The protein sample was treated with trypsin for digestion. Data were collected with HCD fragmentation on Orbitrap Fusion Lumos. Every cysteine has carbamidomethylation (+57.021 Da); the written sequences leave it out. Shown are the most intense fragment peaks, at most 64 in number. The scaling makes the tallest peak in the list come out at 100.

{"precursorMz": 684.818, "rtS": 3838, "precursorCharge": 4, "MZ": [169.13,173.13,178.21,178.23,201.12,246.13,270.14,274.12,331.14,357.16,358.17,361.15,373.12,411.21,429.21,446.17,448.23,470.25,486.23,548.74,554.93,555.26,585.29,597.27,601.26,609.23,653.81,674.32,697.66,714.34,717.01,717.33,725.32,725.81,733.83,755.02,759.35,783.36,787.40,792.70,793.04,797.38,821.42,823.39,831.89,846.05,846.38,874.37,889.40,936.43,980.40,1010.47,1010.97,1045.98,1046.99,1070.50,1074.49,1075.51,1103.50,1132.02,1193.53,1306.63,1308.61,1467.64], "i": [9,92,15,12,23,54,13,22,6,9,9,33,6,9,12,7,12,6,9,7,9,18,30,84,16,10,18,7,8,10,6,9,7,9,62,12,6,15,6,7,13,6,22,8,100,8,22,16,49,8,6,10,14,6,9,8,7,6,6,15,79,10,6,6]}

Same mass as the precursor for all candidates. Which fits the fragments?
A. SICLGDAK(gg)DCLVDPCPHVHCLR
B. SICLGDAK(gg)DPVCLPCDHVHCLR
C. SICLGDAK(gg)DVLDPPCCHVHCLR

It is B, SICLGDAK(gg)DPVCLPCDHVHCLR. Compare the matched b and y ions: 19 for A, 26 for B and 20 for C.

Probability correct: 0.99
Interpreted peaks:
* 173.13 = a2
* 201.12 = b2
* 246.13 = internal IC-CO
* 274.12 = internal IC
* 331.14 = internal CLG
* 357.16 = internal PVC
* 358.17 = internal K(gg)D
* 361.15 = b3
* 373.12 = internal PCD
* 411.21 = y6++
* 429.21 = internal DAK(gg)
* 446.17 = internal CLGD
* 448.23 = y3
* 470.25 = internal PVCL
* 486.23 = internal GDAK(gg)
* 548.74 = y8++
* 554.93 = y13+++
* 555.26 = y13+++ isotope
* 585.29 = y4
* 597.27 = y9++
* 653.81 = y10++
* 697.66 = y16+++
* 717.33 = b7
* 725.32 = y11-NH3++
* 733.83 = y11++
* 755.02 = y18+++
* 783.36 = y12++
* 792.70 = y19+++
* 821.42 = y6
* 823.39 = y13-NH3++
* 831.89 = y13++
* 846.05 = y20+++
* 846.38 = y20+++ isotope
* 889.40 = y14++
* 1010.47 = y15++
* 1010.97 = y15++ isotope
* 1045.98 = y16++
* 1074.49 = b9
* 1103.50 = y17++
* 1132.02 = y18++
* 1193.53 = y9
* 1306.63 = y10